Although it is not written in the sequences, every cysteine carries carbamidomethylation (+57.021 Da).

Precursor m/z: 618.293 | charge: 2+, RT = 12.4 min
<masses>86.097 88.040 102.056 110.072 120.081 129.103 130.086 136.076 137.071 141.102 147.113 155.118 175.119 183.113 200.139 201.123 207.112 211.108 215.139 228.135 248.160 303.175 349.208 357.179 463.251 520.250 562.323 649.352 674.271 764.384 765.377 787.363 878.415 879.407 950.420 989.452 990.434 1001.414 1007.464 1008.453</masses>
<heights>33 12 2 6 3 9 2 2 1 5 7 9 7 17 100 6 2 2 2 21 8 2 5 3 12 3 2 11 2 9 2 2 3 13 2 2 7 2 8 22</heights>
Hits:
1. NIEDN(+0.98)SVNTTK | 99%
Modified residues: deamidation on N5; Formula: C49H82N14O23; Calculated monoisotopic mass: 1234.5677 Da; Matched intensity: 76%; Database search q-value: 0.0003; Protein match: Fungal lipase-type domain-containing protein (MXAN_3434, Q1D6U2); Observed mass: 1234.571 Da; Order taken from the database: N1-I2
Assignments:
147.113	y1 +K
248.160	y2 +T
349.208	y3 +T
463.251	y4 +N
562.323	y5 +V
649.352	y6 +S
764.384	y7 +N(+0.98)
879.407	y8 +D
1008.453	y9 +E
228.135	b2 +NI
357.179	b3 +E
674.271	b6 +DN(+0.98)S
129.103	y1-H2O
130.086	y1-NH3
990.434	y9-H2O
211.108	b2-NH3
200.139	a2
86.097	imm(L/I)
88.040	imm(D)
102.056	imm(E)

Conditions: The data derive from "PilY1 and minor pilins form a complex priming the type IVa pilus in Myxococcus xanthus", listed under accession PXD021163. The sample was sourced from Myxococcus xanthus DK 1622. Conditions of this sample: strain: DK1622 derivative. Cleavage enzyme: trypsin. MS used: Q Exactive.